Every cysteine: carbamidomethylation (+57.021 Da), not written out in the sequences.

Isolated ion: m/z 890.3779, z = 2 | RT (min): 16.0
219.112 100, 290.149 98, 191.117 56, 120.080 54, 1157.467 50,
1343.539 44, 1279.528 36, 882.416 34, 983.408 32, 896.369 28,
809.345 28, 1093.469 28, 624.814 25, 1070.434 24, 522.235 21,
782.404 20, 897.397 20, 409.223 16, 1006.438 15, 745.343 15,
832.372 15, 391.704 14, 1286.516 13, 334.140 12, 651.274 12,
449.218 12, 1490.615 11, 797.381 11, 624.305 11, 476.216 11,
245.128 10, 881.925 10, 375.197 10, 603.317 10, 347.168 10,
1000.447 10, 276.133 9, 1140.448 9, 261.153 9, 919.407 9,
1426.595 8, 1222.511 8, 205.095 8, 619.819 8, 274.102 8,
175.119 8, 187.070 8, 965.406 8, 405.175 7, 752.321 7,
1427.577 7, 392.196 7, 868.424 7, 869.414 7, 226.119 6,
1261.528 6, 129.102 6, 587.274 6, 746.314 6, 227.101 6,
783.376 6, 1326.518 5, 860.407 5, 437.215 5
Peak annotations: y2 +NK (261.153), y3 +N (375.197), y4 +M[Oxidation] (522.235), y5 +E (651.274), y6 +T (752.321), y7 +G (809.345), y8 +S (896.369), y9 +S (983.408), y10 +S (1070.434), y11 +S (1157.467), y12 +E (1286.516), y13 +G (1343.539), y14 +F (1490.615), b2 +FA (219.112), b3 +A (290.149), b4 +F (437.215), y1-H2O (129.102), y5-CH4SO (587.274), y7-CH4SO (745.343), y8-CH4SO (832.372), y9-CH4SO (919.407), y9-H2O (965.406), y10-CH4SO (1006.438), y11-CH4SO (1093.469), y11-NH3 (1140.448), y12-CH4SO (1222.511), y13-CH4SO (1279.528), y13-NH3 (1326.518), y14-CH4SO (1426.595), a2 (191.117), a4 (409.223), int GE (187.070), int FG (205.095), int GES (274.102), int AFG (276.133), int FGE (334.140), int AAFG (347.168), int AFGE (405.175), imm. F (120.080)
Top candidate: FAAFGESSSSGTEM[Oxidation]NNK
Probability correct: 0.99
Formula: C73H110N20O30S; Calculated monoisotopic mass: 1778.7417 Da; Error: -0.3 ppm; Share of listed intensity explained: 76%; Backbone bonds with an ion: 14 of 16; Protein: Tubulin polymerization-promoting protein family member 2 (TPPP2, P59282); Location: 12-28; Residues the ladder does not order: F1-A2, N16-K17

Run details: The sample was sourced from Homo sapiens. The sample: material: sperm; extract: acid-extracted protamines, gel bands of protamine 1 and 2. Cleavage enzyme: trypsin. Spectra were acquired on Orbitrap Fusion Lumos.